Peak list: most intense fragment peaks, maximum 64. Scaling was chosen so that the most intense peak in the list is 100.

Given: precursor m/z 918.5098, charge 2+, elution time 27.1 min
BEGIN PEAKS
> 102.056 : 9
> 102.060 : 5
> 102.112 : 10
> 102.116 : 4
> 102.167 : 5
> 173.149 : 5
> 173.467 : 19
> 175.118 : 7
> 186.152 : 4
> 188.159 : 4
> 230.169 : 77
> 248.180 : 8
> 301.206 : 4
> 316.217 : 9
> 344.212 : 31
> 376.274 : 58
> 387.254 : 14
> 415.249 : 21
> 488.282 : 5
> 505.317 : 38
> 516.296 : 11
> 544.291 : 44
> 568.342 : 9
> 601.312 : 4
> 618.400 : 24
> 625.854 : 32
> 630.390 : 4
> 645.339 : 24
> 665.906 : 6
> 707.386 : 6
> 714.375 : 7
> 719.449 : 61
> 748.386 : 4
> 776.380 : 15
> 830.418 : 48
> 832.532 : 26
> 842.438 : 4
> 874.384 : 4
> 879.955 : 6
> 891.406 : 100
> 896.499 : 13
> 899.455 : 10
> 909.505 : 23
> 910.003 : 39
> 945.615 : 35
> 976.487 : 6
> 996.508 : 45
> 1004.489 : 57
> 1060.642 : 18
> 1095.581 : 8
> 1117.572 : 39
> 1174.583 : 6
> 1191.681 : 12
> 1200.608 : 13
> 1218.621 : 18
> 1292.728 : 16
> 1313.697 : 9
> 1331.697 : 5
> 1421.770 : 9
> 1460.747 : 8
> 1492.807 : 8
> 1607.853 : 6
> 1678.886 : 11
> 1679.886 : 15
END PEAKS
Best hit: [+229.1629]-NAETMDLITIEK[+229.1629]
P(correct): 0.99
Alternative assignments: none
Molecular formula: C74[13C]8H140N16[15N]2O26S
Theoretical neutral mass: 1835.0116 Da
Precursor error: -3.6 ppm
Protein match: dihydrolipoyllysine-residue succinyltransferase (CTHT_0048180, G0SAX9)
Organism: Chaetomium thermophilum
Peak annotations: E immonium at 102.06, whole tag at 230.17, a(1) at 316.22, b(1) at 344.21, y(1) at 376.27, a(2) at 387.25, b(2) at 415.25, y(2) at 505.32, a(3) at 516.30, b(3) at 544.29, y(3) at 618.40, b(4) at 645.34, y(4) at 719.45, a(5) at 748.39, b(5) at 776.38, y(5) at 832.53, b(6)-NH3 at 874.38, b(6) at 891.41, prec-H2O^2 at 909.51, prec-NH3^2 at 910.00, y(6) at 945.62, a(7) at 976.49, b(7) at 1004.49, y(7) at 1060.64, b(8) at 1117.57, y(8) at 1191.68, b(9)-H2O at 1200.61, b(9) at 1218.62, y(9) at 1292.73, b(10)-H2O at 1313.70, b(10) at 1331.70, y(10) at 1421.77, b(11) at 1460.75, y(11) at 1492.81

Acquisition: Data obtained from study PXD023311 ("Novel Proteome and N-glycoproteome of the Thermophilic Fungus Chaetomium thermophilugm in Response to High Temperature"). This sample is of Thermochaetoides thermophila origin. The sample: strain: CGMCC 3.17990; material: mycelium; medium: CCM medium; time: 3 days growth; temperature: 30, 50 and 55 °C mixed in one TMT set; fraction: 14. Proteolysis was carried out with trypsin. MS instrument: Q Exactive Plus | fragmentation: HCD.